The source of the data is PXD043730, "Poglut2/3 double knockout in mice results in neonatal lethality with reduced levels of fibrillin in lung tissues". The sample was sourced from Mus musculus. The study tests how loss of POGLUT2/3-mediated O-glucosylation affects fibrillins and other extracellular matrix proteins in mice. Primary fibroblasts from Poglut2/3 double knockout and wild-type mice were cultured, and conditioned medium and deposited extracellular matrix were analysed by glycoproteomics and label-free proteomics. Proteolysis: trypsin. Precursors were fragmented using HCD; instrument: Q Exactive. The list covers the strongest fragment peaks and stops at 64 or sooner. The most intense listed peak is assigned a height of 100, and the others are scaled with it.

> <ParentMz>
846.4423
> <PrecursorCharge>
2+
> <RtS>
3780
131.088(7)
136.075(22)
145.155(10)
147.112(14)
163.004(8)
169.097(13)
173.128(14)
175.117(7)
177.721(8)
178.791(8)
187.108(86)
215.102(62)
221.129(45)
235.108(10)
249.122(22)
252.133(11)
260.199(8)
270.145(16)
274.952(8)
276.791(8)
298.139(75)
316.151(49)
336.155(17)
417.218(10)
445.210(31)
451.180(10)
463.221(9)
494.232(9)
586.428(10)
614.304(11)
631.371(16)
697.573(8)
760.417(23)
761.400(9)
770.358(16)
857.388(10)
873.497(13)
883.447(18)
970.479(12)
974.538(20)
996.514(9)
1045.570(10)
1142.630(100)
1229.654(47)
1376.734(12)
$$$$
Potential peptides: {"DVTFSPATIEEELIK": "very high"}
Mods: none | Precursor mass error: +2.1 ppm | Bond coverage: 11 of 14 | Species: Mus musculus | Neutral mass: 1690.870 Da | Residues whose order the peaks leave open: D1-V2, E11-L13
What each peak is:
y1	147.11
y2	260.20
y5	631.37
y6	760.42
y7	873.50
y8	974.54
y9	1045.57
y10	1142.63
y11	1229.65
y12	1376.73
b2	215.10
b3	316.15
b4	463.22
b3-18	298.14
b4-18	445.21
a2	187.11
internal-PA	169.10
internal-TF-28	221.13
internal-FS	235.11
internal-TF	249.12
internal-PAT-18	252.13
internal-PAT	270.15
internal-TFS	336.16